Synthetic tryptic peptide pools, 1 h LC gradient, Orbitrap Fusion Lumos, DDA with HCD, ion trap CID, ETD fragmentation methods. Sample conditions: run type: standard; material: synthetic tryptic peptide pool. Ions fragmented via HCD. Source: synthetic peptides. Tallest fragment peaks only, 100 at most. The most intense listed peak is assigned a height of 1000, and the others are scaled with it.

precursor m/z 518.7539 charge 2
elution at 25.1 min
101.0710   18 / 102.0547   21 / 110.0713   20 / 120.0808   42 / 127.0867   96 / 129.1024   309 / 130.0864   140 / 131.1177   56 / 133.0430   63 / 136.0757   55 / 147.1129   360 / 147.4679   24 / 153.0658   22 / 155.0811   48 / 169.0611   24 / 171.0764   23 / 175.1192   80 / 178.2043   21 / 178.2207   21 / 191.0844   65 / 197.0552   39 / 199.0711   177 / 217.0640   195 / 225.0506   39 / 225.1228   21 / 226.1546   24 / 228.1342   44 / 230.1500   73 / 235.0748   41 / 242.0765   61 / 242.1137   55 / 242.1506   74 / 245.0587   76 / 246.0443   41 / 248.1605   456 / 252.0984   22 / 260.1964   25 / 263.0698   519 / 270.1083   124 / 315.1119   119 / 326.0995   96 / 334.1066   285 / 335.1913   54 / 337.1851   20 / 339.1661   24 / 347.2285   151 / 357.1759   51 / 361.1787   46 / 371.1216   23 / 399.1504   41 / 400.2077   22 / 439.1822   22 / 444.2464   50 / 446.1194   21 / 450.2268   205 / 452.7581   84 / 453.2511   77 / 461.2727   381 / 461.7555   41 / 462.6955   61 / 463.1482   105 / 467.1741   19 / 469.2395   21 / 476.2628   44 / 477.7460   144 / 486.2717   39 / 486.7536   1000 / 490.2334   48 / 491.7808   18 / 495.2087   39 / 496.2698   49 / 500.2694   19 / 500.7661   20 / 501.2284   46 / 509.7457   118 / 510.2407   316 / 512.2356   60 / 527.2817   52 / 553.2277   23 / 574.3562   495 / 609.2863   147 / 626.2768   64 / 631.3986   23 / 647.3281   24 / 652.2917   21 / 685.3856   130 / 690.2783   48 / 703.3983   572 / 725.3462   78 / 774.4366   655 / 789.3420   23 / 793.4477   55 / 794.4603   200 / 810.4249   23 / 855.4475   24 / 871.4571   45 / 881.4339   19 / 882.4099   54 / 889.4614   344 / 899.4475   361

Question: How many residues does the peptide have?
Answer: It contains 9 residues.

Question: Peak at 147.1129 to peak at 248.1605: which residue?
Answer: Delta = 101.0476; match: threonine (T) (residue mass 101.0477).

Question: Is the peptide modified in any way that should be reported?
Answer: Yes, the following: oxidation on M1.

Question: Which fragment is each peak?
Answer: {"102.0547": "imm E", "129.1024": "y(1)-H2O", "130.0864": "y(1)-NH3", "147.1129": "y(1)", "199.0711": "b(2)-CH4SO", "228.1342": "int LN", "230.1500": "y(2)-H2O", "235.0748": "a(2)", "245.0587": "b(2)-H2O", "248.1605": "y(2)", "263.0698": "b(2)", "270.1083": "b(3)-CH4SO", "334.1066": "b(3)", "339.1661": "int ELN-H2O", "347.2285": "y(3)", "357.1759": "int ELN", "399.1504": "b(4)-CH4SO", "444.2464": "y(4)-NH3", "461.2727": "y(4)", "463.1482": "b(4)", "486.7536": "parent-CH4SO^2", "509.7457": "parent-H2O^2", "510.2407": "parent-NH3^2", "512.2356": "b(5)-CH4SO", "574.3562": "y(5)", "626.2768": "b(6)-CH4SO", "685.3856": "y(6)-H2O", "690.2783": "b(6)", "703.3983": "y(6)", "725.3462": "b(7)-CH4SO", "774.4366": "y(7)", "789.3420": "b(7)", "871.4571": "y(8)-H2O", "889.4614": "y(8)"}

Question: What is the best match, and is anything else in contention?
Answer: M[Oxidation]DAELNVTK 99%